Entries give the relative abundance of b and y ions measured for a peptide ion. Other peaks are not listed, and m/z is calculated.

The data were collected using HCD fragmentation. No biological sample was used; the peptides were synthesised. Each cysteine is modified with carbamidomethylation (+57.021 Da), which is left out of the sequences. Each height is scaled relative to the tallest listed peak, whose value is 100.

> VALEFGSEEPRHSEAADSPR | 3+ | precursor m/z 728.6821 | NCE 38
171.113	59	b2
175.119	20	y1
272.172	18	y2
284.197	17	b3
359.204	100	y3
413.239	4	b4
474.231	5	y4
485.223	4	y9(2+)
545.268	4	y5
611.800	89	y11(2+)
616.305	16	y6
676.321	11	y12(2+)
740.842	7	y13(2+)
745.348	4	y7
784.358	15	y14(2+)
784.871	12	b14(2+)
812.869	67	y15(2+)
832.380	11	y8
886.403	85	y16(2+)
950.925	47	y17(2+)
969.438	20	y9
1007.467	19	y18(2+)
1042.985	12	y19(2+)

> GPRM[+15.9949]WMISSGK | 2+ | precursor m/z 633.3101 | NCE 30
147.113	82	y1
155.081	8	b2
204.134	87	y2
291.166	76	y3
311.183	5	b3
378.198	100	y4
388.173	8	b6(2+)
491.282	22	y5
560.257	7	b10(2+)
622.323	7	y6
775.338	39	b6
888.422	55	b7
975.454	35	b8
1062.486	30	b9
1119.507	21	b10

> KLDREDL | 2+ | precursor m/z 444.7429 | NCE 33
132.102	5	y1
242.186	2	b2
247.129	2	y2
257.161	1	b4(2+)
321.682	1	b5(2+)
357.213	2	b3
379.196	13	b6(2+)
380.695	1	y6(2+)
513.314	1	b4
532.273	12	y4
642.357	1	b5
647.299	64	y5
757.384	2	b6
760.384	100	y6

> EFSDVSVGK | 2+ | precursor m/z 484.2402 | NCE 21
147.113	8	y1
204.134	47	y2
277.118	11	b2
303.203	16	y3
346.185	32	y7(2+)
364.150	1	b3
390.235	100	y4
419.719	5	y8(2+)
479.177	1	b4
489.303	36	y5
604.330	29	y6
691.362	74	y7
838.430	3	y8

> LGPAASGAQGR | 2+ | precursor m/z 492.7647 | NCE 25
171.113	2	b2
175.119	1	y1
232.140	1	y2
268.166	4	b3
339.203	5	b4
360.199	1	y3
407.712	100	y9(2+)
410.240	10	b5
431.236	2	y4
436.223	24	y10(2+)
488.258	12	y5
497.272	3	b6
554.293	2	b7
575.290	31	y6
646.327	19	y7
717.364	7	y8
814.417	3	y9
871.438	4	y10